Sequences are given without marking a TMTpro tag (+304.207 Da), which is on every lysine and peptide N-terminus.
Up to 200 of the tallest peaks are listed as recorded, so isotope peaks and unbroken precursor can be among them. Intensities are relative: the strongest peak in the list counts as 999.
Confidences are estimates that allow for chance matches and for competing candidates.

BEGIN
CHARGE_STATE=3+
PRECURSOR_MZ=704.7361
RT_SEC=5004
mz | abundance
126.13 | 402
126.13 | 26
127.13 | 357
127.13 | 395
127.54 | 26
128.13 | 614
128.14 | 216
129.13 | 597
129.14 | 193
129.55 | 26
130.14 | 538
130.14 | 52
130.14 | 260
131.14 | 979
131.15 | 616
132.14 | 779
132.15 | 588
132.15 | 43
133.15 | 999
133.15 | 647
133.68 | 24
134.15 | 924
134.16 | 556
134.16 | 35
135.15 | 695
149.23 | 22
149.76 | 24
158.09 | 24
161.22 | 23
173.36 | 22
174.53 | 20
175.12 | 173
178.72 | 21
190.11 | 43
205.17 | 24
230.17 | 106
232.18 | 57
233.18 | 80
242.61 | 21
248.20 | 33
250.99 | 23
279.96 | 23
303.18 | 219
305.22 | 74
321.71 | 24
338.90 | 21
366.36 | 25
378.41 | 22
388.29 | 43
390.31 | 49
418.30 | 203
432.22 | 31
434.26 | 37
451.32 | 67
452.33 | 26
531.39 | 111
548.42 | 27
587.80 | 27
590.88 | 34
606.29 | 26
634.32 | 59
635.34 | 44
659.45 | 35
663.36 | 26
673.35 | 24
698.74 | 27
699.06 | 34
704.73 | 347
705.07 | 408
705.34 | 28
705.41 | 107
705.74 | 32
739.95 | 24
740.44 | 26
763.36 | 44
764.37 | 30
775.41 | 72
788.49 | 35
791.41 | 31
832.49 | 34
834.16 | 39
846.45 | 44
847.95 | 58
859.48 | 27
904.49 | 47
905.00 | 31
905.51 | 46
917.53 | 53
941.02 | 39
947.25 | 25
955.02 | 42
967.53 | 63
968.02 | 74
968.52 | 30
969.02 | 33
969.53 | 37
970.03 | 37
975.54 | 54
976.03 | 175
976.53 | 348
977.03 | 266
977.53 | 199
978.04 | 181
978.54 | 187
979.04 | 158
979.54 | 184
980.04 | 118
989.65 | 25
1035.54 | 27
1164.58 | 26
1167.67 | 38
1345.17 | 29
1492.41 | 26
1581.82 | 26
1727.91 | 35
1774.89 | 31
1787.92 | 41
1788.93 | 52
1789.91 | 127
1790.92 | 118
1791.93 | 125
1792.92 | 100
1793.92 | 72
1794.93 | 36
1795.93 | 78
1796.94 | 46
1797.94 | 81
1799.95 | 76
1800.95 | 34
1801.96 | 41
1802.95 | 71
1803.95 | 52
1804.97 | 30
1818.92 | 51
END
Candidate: LIQEEKETTEQR (high, 99%)
Modifications: only the fixed ones
Intensity explained: 71%
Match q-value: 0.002
Protein match: Liprin-alpha-3 (Ppfia3, P60469)
Precursor neutral mass: 2111.186 Da
Residues the ladder does not order: none
Explained peaks: [(126.13, "tag reporter"), (126.13, "tag reporter"), (127.13, "tag reporter"), (127.13, "tag reporter"), (128.13, "tag reporter"), (128.14, "tag reporter"), (129.13, "tag reporter"), (129.14, "tag reporter"), (130.14, "tag reporter"), (130.14, "tag reporter"), (130.14, "tag reporter"), (131.14, "tag reporter"), (131.15, "tag reporter"), (132.14, "tag reporter"), (132.15, "tag reporter"), (132.15, "tag reporter"), (133.15, "tag reporter"), (133.15, "tag reporter"), (134.15, "tag reporter"), (134.16, "tag reporter"), (134.16, "tag reporter"), (135.15, "tag reporter"), (158.09, "y1-NH3"), (175.12, "y1"), (303.18, "y2"), (305.22, "cleaved tag"), (390.31, "a1"), (418.30, "b1"), (432.22, "y3"), (531.39, "b2"), (634.32, "y5"), (659.45, "b3"), (698.74, "precursor-H2O 3+"), (704.73, "precursor 3+"), (705.07, "precursor 3+ isotope"), (705.41, "precursor 3+ 2nd isotope"), (705.74, "precursor 3+ 3rd isotope"), (739.95, "b7 2+"), (740.44, "b7 2+ isotope"), (763.36, "y6"), (764.37, "y6 isotope"), (788.49, "b4"), (791.41, "y10 2+"), (847.95, "y11 2+"), (905.51, "b10 2+"), (917.53, "b5"), (1581.82, "y10")]

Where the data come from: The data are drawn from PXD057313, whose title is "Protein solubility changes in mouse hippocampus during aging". Sample organism: Mus musculus. The sample: run type: fraction series; material: hippocampus; fraction: 40. The proteins underwent trypsin digestion. Instrument and fragmentation method: Orbitrap Exploris 480, HCD.